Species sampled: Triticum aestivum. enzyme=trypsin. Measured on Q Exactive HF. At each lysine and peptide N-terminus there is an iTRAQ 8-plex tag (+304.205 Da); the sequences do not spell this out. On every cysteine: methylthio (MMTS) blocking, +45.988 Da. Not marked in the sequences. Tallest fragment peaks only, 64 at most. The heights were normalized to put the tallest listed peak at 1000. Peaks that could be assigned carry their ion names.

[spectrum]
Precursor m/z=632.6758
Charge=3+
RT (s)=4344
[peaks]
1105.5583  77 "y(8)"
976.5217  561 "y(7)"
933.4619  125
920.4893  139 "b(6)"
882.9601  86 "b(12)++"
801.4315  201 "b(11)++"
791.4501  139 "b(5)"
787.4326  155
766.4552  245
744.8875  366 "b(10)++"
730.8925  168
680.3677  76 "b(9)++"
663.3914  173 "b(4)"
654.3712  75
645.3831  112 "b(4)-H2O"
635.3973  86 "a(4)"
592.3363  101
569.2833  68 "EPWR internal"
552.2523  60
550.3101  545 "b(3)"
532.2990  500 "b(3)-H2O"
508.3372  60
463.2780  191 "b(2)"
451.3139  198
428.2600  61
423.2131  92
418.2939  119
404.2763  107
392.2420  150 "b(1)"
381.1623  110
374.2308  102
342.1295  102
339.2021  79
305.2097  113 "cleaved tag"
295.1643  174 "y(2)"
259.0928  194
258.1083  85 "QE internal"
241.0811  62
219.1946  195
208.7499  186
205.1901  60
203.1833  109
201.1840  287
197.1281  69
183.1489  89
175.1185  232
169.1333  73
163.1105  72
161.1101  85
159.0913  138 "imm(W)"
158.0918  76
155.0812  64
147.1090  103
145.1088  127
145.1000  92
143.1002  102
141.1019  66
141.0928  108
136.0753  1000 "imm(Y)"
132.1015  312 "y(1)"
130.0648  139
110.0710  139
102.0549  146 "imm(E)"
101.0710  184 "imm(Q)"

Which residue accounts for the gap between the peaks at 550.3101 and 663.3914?
The residue matching the gap of 113.0813 is leucine or isoleucine (L/I), residue mass 113.0841.

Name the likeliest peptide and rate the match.
SASIQEPWRELYL (99%)

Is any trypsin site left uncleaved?
The enzyme failed to cut after R9, giving a count of 1.

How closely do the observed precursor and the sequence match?
Error in ppm: -2.1 (calculated m/z 632.6771).